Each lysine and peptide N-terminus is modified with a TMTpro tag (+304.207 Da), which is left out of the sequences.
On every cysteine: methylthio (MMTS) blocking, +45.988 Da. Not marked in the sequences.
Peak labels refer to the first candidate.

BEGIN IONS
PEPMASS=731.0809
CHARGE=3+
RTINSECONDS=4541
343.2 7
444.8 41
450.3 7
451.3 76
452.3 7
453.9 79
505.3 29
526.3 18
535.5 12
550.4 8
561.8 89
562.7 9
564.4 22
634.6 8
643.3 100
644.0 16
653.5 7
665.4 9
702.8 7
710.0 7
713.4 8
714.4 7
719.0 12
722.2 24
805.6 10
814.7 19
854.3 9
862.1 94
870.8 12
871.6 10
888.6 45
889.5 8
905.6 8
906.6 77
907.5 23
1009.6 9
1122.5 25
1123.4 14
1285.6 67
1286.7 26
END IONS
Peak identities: 451.3 [y1]; 452.3 [y1 iso1]; 453.9 [y6 2+]; 505.3 [b6 2+]; 526.3 [y7-H2O 2+]; 535.5 [y7 2+]; 561.8 [b7 2+]; 564.4 [y2]; 634.6 [b8-H2O 2+]; 643.3 [b8 2+]; 665.4 [y3]; 713.4 [y10 2+]; 805.6 [b12-H2O 2+]; 814.7 [b12 2+]; 862.1 [b13-H2O 2+]; 870.8 [b13 2+]; 888.6 [y6-H2O]; 906.6 [y6]; 907.5 [y6 iso1]; 1009.6 [b6]; 1122.5 [b7]; 1123.4 [b7 iso1]; 1285.6 [b8]; 1286.7 [b8 iso1]
Candidates, best first:
1. NLSFNELYPSGTLK, probability 0.99
Molecular formula: C88[13C]14H161N19[15N]4O29 | Calculated monoisotopic mass: 2190.2182 Da | Matched intensity: 82% | Observed mass: 2190.221 Da | Order not shown by the fragments: N1-F4, N5-E6, P9-G11

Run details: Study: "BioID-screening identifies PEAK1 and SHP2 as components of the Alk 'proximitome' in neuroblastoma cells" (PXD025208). Organism of origin: Homo sapiens. Sample details: strain: neuroblastoma cell line expressing inducible ALK-BirA*; material: cells; extract: streptavidin pull-down of biotinylated proteins. The proteins were cleaved with trypsin. Mass spectrometer: Orbitrap Fusion Lumos. Fragmentation method: CID. Fragment masses are of low resolution, good to about 0.5 m/z.